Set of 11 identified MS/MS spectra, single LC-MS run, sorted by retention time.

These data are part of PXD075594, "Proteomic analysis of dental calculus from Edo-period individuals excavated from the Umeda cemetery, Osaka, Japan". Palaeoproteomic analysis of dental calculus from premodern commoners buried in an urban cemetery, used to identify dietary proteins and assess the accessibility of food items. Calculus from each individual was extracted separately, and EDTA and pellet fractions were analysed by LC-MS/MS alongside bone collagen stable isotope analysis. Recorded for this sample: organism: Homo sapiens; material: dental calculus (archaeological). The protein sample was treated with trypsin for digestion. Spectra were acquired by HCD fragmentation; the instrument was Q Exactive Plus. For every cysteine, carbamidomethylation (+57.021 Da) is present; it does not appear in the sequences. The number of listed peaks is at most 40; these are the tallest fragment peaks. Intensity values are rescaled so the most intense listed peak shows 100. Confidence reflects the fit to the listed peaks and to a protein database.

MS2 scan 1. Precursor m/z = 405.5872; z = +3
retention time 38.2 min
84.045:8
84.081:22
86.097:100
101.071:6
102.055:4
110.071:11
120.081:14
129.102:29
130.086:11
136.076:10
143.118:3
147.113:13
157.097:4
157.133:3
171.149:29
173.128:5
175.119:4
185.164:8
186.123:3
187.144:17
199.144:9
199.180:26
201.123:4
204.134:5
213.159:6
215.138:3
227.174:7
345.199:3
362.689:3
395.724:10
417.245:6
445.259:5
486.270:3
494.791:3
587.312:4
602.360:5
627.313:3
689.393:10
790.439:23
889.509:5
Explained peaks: imm L/I (86.097) | y1-H2O (129.102) | VV-CO internal (171.149) | a2 (199.180) | y9 (790.439) | imm K-NH3 (84.081) | y1 (147.113) | y1-NH3 (130.086) | y8 (689.393) | y9 2+ (395.724) | VV internal (199.144) | IV-CO internal (185.164) | b2 (227.174) | y5 (417.245) | IV internal (213.159) | VT-CO internal (173.128) | y7 (602.360) | y10 (889.509) | y2 (204.134) | y10 2+ (445.259) | VT internal (201.123) | GV internal (157.097) | y8 2+ (345.199) | y11 2+ (494.791) | y2-H2O (186.123)
Shortlist: {"IIVVTSGKGGVGK": "99%"}
Mods: none
Calculated mass: 1213.7394 Da
Share of listed intensity explained: 78%

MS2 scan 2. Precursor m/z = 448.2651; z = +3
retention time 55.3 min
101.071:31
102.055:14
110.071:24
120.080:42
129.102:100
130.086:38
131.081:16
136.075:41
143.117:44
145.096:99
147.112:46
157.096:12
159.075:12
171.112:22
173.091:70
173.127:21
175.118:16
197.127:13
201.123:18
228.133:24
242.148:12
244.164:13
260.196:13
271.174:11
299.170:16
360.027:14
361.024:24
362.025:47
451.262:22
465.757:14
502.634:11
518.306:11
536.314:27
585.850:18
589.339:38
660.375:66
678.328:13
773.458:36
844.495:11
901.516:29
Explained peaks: y1-H2O (129.102) | a2 (145.096) | b2 (173.091) | y6 (660.375) | y1 (147.112) | AV-CO internal (143.117) | y1-NH3 (130.086) | y5 (589.339) | y7 (773.458) | y9 (901.516) | y11 2+ (536.314) | AVG internal (228.133) | AV internal (171.112) | y9 2+ (451.262) | y12 2+ (585.850) | GLGA internal (299.170) | a3 (244.164) | LGA internal (242.148) | VG internal (157.096) | y8 (844.495) | y4 (518.306)
Shortlist: {"TAVGLGALAANRTK": "99%"}
Mods: none
Calculated mass: 1341.7728 Da
Share of listed intensity explained: 66%

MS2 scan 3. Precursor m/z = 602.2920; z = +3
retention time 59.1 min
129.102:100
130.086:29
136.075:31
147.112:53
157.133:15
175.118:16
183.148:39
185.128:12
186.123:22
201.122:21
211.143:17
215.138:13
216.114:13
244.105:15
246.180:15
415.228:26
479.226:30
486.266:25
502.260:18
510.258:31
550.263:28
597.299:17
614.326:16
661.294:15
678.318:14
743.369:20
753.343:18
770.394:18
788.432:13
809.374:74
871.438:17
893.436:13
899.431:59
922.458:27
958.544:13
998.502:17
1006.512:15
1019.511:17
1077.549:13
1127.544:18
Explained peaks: y1-H2O (129.102) | b7 (899.431) | y1 (147.112) | y5 (479.226) | y1-NH3 (130.086) | y6 (550.263) | y5-CH4SO (415.228) | y6-CH4SO (486.266) | y2-NH3 (201.122) | y8-CH4SO (743.369) | b6 (770.394) | b9 (1127.544) | a7 (871.438) | b8 (998.502) | y7-CH4SO (614.326) | b2 (244.105) | y7-NH3 (661.294) | y7 (678.318) | a2 (216.114)
Shortlist: {"GWERIQEVEQAGGM[Oxidation]AK": "99%"}
Mods: oxidation on M14
Calculated mass: 1803.8574 Da
Share of listed intensity explained: 54%

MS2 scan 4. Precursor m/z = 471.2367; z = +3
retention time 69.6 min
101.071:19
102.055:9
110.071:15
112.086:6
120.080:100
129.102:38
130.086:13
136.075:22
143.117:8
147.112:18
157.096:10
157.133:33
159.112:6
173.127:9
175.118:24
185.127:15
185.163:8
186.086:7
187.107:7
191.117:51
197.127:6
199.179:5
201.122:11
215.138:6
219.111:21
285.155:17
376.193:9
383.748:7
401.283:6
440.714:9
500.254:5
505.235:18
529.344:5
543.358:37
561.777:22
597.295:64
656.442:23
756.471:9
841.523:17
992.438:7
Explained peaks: imm F (120.080) | y10 2+ (597.295) | a2 (191.117) | AI-CO internal (157.133) | y1 (175.118) | y9 2+ (561.777) | b2 (219.111) | y8 2+ (505.235) | AI internal (185.127) | y6 2+ (376.193) | imm E (102.055) | y7 2+ (440.714) | y8-NH3 (992.438) | imm R-NH3 (112.086) | y4-NH3 (500.254)
Shortlist: {"AFAIEESFGRER": "99%"}
Mods: none
Calculated mass: 1410.6892 Da
Share of listed intensity explained: 54%

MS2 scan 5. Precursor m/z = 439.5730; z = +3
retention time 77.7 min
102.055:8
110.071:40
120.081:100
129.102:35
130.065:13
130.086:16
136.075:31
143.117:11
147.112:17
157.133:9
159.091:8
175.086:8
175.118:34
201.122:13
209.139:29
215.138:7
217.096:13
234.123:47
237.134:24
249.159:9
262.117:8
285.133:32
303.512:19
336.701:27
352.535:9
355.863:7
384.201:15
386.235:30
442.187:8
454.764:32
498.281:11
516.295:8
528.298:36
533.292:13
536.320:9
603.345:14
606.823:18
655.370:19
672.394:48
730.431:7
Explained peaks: imm F (120.081) | y5 (672.394) | a2 (234.123) | imm H (110.071) | y8 2+ (528.298) | y1 (175.118) | y7 2+ (454.764) | FH internal (285.133) | y6 2+ (386.235) | HV-CO internal (209.139) | y5 2+ (336.701) | HV internal (237.134) | y7 3+ (303.512) | y5-NH3 (655.370) | FHV internal (384.201) | PMIR internal (498.281) | y8 3+ (352.535) | b2 (262.117)
Shortlist: {"NFFHVPMIRR": "99%"}
Mods: none
Calculated mass: 1315.6972 Da
Share of listed intensity explained: 66%

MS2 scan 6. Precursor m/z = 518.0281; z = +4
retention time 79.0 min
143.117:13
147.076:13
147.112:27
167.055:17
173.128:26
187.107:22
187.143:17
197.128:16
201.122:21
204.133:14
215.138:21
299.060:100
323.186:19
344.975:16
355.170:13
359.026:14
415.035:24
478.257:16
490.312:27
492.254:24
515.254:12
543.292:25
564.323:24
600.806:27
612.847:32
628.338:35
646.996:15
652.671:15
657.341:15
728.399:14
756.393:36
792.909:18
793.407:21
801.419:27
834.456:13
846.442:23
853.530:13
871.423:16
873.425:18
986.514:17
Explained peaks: b6 (756.393) | b5 (628.338) | y11 2+ (600.806) | y10 2+ (543.292) | b2 (215.138) | y8 (873.425) | y9 (986.514) | a2 (187.143) | b2-H2O (197.128) | y17 3+ (652.671) | y12 2+ (657.341) | a6 (728.399) | y2 (147.076) | y4 (355.170) | TREQ internal (515.254)
Shortlist: {"LTREQQLDVLNRTFHAGA": "99%"}
Mods: none
Calculated mass: 2068.0814 Da
Share of listed intensity explained: 33%

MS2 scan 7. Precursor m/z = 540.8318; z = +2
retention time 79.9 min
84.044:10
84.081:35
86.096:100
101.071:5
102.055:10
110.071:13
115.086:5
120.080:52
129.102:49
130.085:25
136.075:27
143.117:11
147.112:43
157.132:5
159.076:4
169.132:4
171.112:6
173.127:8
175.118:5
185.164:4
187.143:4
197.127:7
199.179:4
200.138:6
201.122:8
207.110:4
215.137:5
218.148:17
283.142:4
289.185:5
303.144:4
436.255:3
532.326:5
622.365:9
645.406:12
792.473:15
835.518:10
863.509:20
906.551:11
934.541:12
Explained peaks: imm L/I (86.096) | imm F (120.080) | y1-H2O (129.102) | y1 (147.112) | imm K-NH3 (84.081) | imm Y (136.075) | y1-NH3 (130.085) | b7 (863.509) | y2 (218.148) | b6 (792.473) | b5 (645.406) | b8 (934.541) | a8 (906.551) | a7 (835.518) | y2-NH3 (201.122) | y2-H2O (200.138) | b4 (532.326) | y3 (289.185) | b2-NH3 (303.144) | y4 (436.255)
Shortlist: {"YRLVIFAAK": "99%"}
Mods: none
Calculated mass: 1079.6492 Da
Share of listed intensity explained: 78%

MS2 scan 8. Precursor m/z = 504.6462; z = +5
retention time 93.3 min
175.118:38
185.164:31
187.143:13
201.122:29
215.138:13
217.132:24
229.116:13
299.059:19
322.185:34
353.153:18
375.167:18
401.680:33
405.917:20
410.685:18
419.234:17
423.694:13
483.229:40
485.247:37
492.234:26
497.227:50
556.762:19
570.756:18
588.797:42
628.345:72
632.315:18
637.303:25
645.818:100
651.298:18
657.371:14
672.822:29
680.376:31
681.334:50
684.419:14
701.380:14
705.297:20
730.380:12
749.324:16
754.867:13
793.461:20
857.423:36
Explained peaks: y9 2+ (645.818) | y10 2+ (681.334) | b9-H2O 2+ (497.227) | y8 2+ (588.797) | HTPF internal (483.229) | y1 (175.118) | y3 (485.247) | y6 (857.423) | y2 (322.185) | y10-NH3 2+ (672.822) | y9-NH3 2+ (637.303) | b7-H2O 2+ (375.167) | b10-H2O 2+ (570.756) | y4 (632.315) | b7-H2O (749.324) | b8-H2O 2+ (423.694) | y11 2+ (754.867)
Shortlist: {"EEGGRHTPFFANYRPQFYFR": "90%"}
Mods: none
Calculated mass: 2518.1931 Da
Share of listed intensity explained: 53%

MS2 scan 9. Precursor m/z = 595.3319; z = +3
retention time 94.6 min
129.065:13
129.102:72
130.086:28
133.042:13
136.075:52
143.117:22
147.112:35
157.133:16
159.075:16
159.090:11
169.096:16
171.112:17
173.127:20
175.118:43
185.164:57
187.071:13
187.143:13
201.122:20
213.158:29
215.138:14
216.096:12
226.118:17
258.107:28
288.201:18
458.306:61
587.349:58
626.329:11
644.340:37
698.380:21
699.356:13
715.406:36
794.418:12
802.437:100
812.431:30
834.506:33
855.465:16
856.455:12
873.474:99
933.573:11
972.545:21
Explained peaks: y7 (802.437) | y8 (873.474) | y4 (458.306) | y5 (587.349) | a2 (185.164) | y1 (175.118) | b6 (644.340) | y6 (715.406) | b8 (812.431) | b2 (213.158) | QE internal (258.107) | LG-CO internal (143.117) | y6-NH3 (698.380) | y9 (972.545) | y2 (288.201) | GPA internal (226.118) | LG internal (171.112) | AS internal (159.075) | y8-H2O (855.465) | PA internal (169.096) | TL internal (215.138) | TL-CO internal (187.143) | EG internal (187.071) | imm C(cam) (133.042) | SQ internal (216.096) | y8-NH3 (856.455) | b8-H2O (794.418) | b6-H2O (626.329)
Shortlist: {"IVCTLGPAVASQEGILR": "99%"}
Mods: only the fixed ones
Calculated mass: 1782.9662 Da
Share of listed intensity explained: 72%

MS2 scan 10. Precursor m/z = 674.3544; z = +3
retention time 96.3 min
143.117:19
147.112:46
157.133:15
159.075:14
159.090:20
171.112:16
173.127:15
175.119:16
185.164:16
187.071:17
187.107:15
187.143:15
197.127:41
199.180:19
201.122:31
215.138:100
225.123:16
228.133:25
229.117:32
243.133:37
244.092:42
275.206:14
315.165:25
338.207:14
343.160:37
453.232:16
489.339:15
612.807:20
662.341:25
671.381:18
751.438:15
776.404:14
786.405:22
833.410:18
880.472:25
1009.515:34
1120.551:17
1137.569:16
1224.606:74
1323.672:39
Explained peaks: a2 (215.138) | y10 (1224.606) | y1 (147.112) | DAG internal (244.092) | y11 (1323.672) | DAGV internal (343.160) | b2 (243.133) | y8 (1009.515) | LD internal (229.117) | LD-CO internal (201.122) | y11 2+ (662.341) | AGV internal (228.133) | y7 (880.472) | VSQ internal (315.165) | y10 2+ (612.807) | y15 2+ (833.410) | DA internal (187.071) | y9-NH3 (1120.551) | b4-H2O (453.232) | y9 (1137.569) | b2-H2O (225.123) | y6 (751.438) | VS internal (187.107) | y4 (489.339) | y2 (275.206) | DA-CO internal (159.075) | b3-H2O (338.207)
Shortlist: {"ELLDAGVVSQEEFDTLKK": "99%"}
Mods: none
Calculated mass: 2020.0365 Da
Share of listed intensity explained: 76%

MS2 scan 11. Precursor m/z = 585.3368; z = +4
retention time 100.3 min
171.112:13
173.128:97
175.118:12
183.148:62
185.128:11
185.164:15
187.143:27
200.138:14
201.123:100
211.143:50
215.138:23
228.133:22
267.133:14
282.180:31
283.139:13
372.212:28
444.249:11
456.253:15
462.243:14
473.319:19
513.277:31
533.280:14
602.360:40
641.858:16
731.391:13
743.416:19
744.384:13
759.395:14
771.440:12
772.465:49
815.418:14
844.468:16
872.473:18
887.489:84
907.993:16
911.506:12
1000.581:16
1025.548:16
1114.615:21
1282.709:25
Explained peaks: b2 (201.123) | a2 (173.128) | y8 (887.489) | IP-CO internal (183.148) | IP internal (211.143) | y7 (772.465) | y5 (602.360) | PLA internal (282.180) | y10 3+ (372.212) | y12 (1282.709) | NI internal (228.133) | y10 (1114.615) | y4 (473.319) | y16 2+ (872.473) | y9 (1000.581) | y12 2+ (641.858) | y17 2+ (907.993) | EVAR internal (456.253) | NI-CO internal (200.138) | PLHN internal (462.243) | GI internal (171.112) | NPA internal (283.139) | LA internal (185.128) | y8 2+ (444.249)
Shortlist: {"SLIPLAPLHNPANIDGIEVARK": "90%"}
Mods: none
Calculated mass: 2337.3169 Da
Share of listed intensity explained: 75%